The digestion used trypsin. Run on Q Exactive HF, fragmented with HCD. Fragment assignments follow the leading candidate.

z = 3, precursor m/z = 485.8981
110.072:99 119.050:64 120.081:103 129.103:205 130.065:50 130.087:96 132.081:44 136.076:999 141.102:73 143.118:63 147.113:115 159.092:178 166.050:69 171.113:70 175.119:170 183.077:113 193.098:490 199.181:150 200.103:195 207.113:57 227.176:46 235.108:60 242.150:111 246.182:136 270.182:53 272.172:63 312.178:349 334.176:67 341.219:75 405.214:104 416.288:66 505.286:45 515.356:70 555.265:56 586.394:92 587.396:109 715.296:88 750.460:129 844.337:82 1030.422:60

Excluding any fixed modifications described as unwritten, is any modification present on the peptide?
Affirmative: carbamidomethylation on C7.

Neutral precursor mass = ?
The calculation (m/z − 1.00728) × 3 returns 1454.672 Da.

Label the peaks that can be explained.
312.178 y2; 200.103 b2; 159.092 imm(W); 175.119 y1; 183.077 b2-NH3; 110.072 imm(H); 715.296 y6; 844.337 y7; 1030.422 y8; 555.265 y5

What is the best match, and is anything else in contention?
{"AQIIWEC[Carbamidomethyl]AGDHR": "very high"}

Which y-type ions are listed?
y1, y2, y5, y6, y7 and y8.

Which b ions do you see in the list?
b2.

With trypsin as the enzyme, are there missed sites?
There are none.